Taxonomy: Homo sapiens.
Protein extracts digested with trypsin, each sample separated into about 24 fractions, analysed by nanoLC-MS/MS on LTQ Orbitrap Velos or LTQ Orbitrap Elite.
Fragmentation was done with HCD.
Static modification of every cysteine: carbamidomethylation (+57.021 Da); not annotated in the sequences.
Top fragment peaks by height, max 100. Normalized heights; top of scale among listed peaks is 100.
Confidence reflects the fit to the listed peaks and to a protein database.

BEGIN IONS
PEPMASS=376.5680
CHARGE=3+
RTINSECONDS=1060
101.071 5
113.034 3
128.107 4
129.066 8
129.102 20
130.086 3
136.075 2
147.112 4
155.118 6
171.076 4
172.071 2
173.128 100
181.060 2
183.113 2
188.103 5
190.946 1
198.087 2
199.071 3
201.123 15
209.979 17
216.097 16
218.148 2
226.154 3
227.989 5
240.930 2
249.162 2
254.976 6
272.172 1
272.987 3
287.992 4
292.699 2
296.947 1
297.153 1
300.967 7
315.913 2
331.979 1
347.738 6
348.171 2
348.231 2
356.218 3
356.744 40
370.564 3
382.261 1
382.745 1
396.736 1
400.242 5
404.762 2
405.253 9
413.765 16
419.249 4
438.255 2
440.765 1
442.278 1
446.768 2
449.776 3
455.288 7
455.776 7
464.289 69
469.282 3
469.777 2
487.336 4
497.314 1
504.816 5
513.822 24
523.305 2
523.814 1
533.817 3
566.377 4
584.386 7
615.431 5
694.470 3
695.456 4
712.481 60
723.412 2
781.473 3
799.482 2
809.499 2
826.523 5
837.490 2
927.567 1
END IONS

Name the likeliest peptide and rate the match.
TVTNPKRIAK
Certainty: 99%

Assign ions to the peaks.
129.102 [y1-H2O+] | 130.086 [y1-NH3+] | 147.112 [y1+] | 173.128 [a2+] | 183.113 [b2-H2O+] | 188.103 [internal TN-CO] | 198.087 [internal TN-H2O] | 201.123 [b2+] | 216.097 [internal TN] | 218.148 [y2+] | 226.154 [internal PK] | 348.231 [y6-NH3++] | 356.744 [y6++] | 370.564 [precursor-H2O+++] | 405.253 [y7-NH3++] | 413.765 [y7++] | 446.768 [b8-H2O++] | 455.288 [y8-H2O++] | 455.776 [b8++] | 464.289 [y8++] | 487.336 [y4+] | 504.816 [y9-H2O++] | 513.822 [y9++] | 566.377 [internal PKRIA] | 615.431 [y5+] | 695.456 [y6-NH3+] | 712.481 [y6+] | 809.499 [y7-NH3+] | 826.523 [y7+] | 927.567 [y8+]